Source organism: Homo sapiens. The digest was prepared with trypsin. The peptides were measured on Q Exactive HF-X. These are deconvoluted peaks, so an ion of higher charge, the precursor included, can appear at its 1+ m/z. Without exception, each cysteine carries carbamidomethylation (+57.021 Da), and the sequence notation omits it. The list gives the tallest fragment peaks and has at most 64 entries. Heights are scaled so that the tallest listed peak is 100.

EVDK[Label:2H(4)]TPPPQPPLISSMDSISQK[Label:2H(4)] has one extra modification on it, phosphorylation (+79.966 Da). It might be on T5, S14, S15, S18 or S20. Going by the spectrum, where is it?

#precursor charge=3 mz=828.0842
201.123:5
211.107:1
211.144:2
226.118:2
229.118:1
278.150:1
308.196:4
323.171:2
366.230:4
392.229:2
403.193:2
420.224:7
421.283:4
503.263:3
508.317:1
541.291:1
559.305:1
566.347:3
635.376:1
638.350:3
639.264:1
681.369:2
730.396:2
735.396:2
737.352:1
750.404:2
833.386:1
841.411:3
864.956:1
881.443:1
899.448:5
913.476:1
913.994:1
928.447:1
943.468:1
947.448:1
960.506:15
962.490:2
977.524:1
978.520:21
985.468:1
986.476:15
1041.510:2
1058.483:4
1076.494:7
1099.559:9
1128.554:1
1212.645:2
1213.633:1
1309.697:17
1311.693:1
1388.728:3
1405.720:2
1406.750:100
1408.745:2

The site that agrees with y9 at 986.476, y12 at 1309.697 and y13 at 1406.750 is T5 and not S14. When tested against y9 at 986.476, y12 at 1309.697 and y13 at 1406.750, the placement at T5 holds and the placement at S15 does not. Take y9 at 986.476, y12 at 1309.697 and y13 at 1406.750: this evidence fits T5 and not S18. The modification is located at T5, i.e. EVDK[Label:2H(4)]T[Phospho]PPPQPPLISSMDSISQK[Label:2H(4)].

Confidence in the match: 99%
Peak labels:
- 366.230: y3 +SQK[Label:2H(4)]
- 566.347: y5 +SI
- 681.369: y6 +D
- 899.448: y8 +SM
- 986.476: y9 +S
- 1099.559: y10 +I
- 1212.645: y11 +L
- 1309.697: y12 +P
- 1406.750: y13 +P
- 864.956: y16++ +PPQ
- 913.476: y17++ +P
- 229.118: b2 +EV
- 1076.494: b9
- 881.443: y8-H2O
- 1388.728: y13-H2O
- 211.107: b2-H2O
- 559.305: b5-H3PO4
- 639.264: b5-H2O
- 978.520: b9-H3PO4
- 1058.483: b9-H2O
- 201.123: a2
- 211.144: int PL
- 226.118: int PQ
- 308.196: int PPL
- 323.171: int PPQ
- 420.224: int PPPQ
- 421.283: int PPLI